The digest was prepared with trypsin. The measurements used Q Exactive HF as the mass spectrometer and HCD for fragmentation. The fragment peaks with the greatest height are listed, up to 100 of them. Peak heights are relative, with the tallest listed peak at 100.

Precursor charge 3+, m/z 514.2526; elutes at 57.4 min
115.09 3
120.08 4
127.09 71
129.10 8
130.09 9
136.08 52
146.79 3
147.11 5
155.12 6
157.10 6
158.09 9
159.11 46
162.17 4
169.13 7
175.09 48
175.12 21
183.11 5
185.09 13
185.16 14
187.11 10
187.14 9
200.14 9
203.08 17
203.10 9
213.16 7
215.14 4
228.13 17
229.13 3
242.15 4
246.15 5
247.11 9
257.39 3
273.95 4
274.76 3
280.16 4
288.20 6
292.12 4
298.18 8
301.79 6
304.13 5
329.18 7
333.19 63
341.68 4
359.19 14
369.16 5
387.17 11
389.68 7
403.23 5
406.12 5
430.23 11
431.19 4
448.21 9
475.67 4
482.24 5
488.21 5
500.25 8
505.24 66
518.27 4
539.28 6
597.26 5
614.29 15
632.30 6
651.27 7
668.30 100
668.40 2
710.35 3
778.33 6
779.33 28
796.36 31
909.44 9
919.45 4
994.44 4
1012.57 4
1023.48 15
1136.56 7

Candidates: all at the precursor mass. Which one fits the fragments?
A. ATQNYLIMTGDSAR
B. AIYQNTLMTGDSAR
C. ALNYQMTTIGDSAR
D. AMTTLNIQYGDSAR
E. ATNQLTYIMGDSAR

Candidate D. b and y ions matched: 5 for A, 5 for B, 5 for C, 14 for D and 5 for E.

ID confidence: 99%
Fragment assignments: y1 at 175.12; y2 at 246.15; y3 at 333.19; y4 at 448.21; y5 at 505.24; y6 at 668.30; y7 at 796.36; y8 at 909.44; y9 at 1023.48; y10 at 1136.56; b2 at 203.08; b3 at 304.13; b5 at 518.27; b6 at 632.30; y1-NH3 at 158.09; y2-NH3 at 229.13; y4-NH3 at 431.19; y5-NH3 at 488.21; y6-NH3 at 651.27; y7-NH3 at 779.33; y7-H2O²⁺ at 389.68; b4-H2O at 387.17; b5-H2O at 500.25; b6-H2O at 614.29; a2 at 175.09; TT-H2O internal at 185.09; TL-CO internal at 187.14; LN-CO internal at 200.14; TT internal at 203.10; TL internal at 215.14; LN internal at 228.13; IQ internal at 242.15; TLN internal at 329.18; TTLN internal at 430.23; imm. Y at 136.08